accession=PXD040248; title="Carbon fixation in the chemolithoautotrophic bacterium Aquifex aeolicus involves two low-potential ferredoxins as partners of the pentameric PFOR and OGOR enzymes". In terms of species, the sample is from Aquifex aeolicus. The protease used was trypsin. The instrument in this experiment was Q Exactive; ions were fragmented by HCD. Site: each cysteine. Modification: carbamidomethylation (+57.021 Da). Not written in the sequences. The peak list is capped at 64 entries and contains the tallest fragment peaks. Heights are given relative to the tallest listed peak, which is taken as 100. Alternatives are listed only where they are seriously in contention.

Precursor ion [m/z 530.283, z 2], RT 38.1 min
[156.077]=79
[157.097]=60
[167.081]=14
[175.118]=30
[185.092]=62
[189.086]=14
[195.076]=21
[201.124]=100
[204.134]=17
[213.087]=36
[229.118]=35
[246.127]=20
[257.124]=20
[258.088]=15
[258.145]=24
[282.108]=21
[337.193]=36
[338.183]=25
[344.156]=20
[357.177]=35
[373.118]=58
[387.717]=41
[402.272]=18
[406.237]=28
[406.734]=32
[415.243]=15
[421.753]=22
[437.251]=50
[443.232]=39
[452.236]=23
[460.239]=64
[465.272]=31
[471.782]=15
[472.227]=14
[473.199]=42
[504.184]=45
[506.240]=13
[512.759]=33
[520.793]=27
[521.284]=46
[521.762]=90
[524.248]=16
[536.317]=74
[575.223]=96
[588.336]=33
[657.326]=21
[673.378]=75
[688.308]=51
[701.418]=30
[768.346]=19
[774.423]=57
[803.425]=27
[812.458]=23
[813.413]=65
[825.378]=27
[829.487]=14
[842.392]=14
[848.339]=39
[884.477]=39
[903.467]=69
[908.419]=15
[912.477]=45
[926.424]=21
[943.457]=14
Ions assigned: 175.118: y(1)+, 338.183: y(2)+, 437.251: y(3)+, 536.317: y(4)+, 673.378: y(5)+, 337.193: y(5)++, 774.423: y(6)+, 387.717: y(6)++, 903.467: y(7)+, 452.236: y(7)++, 157.097: b(2)+, 524.248: b(5)+, 443.232: b(8)++, 506.240: b(5)-H2O+, 258.145: a(3)+, 521.284: precursor-H2O++, 521.762: precursor-NH3++
Top candidate: GVETHVVYR (confidence 0.99)
PTMs: none; Calculated monoisotopic mass: 1058.5509 Da; Matched intensity: 33%; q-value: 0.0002; From protein: Glutamate synthase small subunit gltD (gltD, O67845); Position in protein: 314-322; Species: Aquifex aeolicus